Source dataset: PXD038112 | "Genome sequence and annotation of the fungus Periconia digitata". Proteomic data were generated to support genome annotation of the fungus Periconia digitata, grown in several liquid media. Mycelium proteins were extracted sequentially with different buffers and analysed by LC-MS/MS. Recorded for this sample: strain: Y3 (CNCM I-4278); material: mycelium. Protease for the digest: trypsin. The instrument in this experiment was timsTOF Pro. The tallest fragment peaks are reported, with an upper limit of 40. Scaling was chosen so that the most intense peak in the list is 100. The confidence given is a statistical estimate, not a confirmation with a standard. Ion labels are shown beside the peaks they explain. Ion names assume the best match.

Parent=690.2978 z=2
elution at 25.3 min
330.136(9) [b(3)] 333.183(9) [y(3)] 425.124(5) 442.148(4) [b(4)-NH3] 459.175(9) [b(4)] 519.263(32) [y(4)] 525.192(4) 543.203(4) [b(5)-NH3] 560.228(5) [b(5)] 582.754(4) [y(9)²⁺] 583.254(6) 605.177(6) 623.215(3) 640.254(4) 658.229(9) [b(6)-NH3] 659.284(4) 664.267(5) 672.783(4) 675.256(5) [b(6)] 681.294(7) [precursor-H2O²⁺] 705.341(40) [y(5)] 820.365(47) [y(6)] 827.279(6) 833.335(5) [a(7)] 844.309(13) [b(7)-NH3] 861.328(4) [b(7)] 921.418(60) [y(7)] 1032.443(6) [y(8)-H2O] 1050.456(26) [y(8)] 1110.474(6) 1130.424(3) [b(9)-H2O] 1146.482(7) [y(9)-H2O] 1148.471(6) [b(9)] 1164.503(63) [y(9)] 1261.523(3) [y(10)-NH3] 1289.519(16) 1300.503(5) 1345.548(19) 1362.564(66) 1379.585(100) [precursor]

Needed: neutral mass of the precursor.
The expression (m/z − 1.00728) × 2 evaluates to 1378.581 Da.

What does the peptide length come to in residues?
A total of 11 residues.

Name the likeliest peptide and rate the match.
TNNETDWWTGR [very strong, 99%]

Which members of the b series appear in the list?
b3, b4, b5, b6, b7 and b9.

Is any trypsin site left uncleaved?
Count: 0.

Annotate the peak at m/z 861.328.
m/z 861.328, ion b(7), the first 7 residues (TNNETDW), charge 1+.

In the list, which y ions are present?
y3, y4, y5, y6, y7, y8 and y9.